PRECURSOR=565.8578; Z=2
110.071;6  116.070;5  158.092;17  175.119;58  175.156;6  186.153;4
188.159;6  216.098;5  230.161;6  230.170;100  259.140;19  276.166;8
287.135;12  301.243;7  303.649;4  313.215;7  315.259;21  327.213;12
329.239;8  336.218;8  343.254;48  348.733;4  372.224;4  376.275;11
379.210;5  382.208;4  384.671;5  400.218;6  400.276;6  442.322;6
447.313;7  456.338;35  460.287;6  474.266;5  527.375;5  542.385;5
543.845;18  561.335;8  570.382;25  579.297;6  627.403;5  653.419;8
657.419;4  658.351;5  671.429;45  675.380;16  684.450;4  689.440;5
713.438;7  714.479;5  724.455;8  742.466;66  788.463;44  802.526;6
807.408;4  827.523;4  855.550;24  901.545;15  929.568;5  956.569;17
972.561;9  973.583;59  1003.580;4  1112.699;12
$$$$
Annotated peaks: y1 +R (175.119); y2 +T (276.166); y4 +AI (460.287); y5 +T (561.335); y6 +N (675.380); y7 +L (788.463); b1 +(+229.16)-L (343.254); b2 +L (456.338); b3 +N (570.382); b4 +T (671.429); b5 +A (742.466); b6 +I (855.550); y1-NH3 (158.092); y2-NH3 (259.140); y3-NH3 (372.224); y6-NH3 (658.351); b4-H2O (653.419); b5-H2O (724.455); a1 (315.259); a3 (542.385); int. NT (216.098); int. NTA (287.135); int. LNTA (400.218); intact tag (230.170)
Plausible peptides:
1. (+229.16)-LLNTAITR | firm, 99%
Modified residues: a TMT 6/10/11-plex tag on the N-terminus | Molecular formula: C47[13C]4H92N13[15N]O14 | Precursor error: -1.0 ppm | Explained intensity: 64% | Cleavages seen: 7 of 7 | Species: Mus musculus | Observed mass: 1129.701 Da | Stretches of unproven order: none

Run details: Sample from Mus musculus. Conditions of this sample: strain: C57BL/6J; genotype: wild type. Digest: trypsin. The instrument in this experiment was Orbitrap Fusion Lumos.